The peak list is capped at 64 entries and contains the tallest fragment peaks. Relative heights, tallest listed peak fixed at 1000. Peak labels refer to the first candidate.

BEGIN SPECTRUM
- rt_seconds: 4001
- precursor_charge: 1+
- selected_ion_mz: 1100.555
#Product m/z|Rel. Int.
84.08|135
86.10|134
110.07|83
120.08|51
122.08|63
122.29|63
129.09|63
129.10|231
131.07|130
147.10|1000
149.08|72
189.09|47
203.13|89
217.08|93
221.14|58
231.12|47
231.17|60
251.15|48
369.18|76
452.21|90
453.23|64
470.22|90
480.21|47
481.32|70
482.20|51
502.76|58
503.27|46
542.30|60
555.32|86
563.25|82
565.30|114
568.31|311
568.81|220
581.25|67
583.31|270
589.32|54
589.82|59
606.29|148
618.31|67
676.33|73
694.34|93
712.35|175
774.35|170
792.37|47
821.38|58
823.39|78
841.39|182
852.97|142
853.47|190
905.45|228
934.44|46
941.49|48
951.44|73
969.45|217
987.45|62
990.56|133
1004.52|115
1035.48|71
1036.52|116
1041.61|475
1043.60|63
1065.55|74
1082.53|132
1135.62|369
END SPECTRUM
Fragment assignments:
ion	m/z
b3	369.18
b4	470.22
b5	583.31
b6	712.35
b7	841.39
b8	969.45
b4-H2O	452.21
b5-H2O	565.30
b6-H2O	694.34
b7-H2O	823.39
b8-H2O	951.44
precursor-H2O	1082.53
imm K-NH3	84.08
imm L/I	86.10
Candidate: (pyro)-QEKTIEEQL - 90%
Modifications: cyclisation to pyroglutamate on the N-terminus
Molecular formula: C47H77N11O19
Bond coverage: 6 of 8
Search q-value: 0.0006
Protein: PALM2-AKAP2 fusion protein (PALM2AKAP2, Q9Y2D5)
Residues: 477-485
Precursor neutral mass: 1099.548 Da

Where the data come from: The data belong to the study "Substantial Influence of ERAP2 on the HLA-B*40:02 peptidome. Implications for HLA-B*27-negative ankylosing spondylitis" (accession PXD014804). Sample from Homo sapiens. Sample details: strain: HMy2.C1R transfected with HLA-B*40:02; material: B lymphoblastoid cells; extract: HLA class I-bound peptides (W6/32 immunoaffinity, acid elution). Data were acquired on peptides that had not been treated with a protease. Note that the data were acquired on Q Exactive with HCD fragmentation.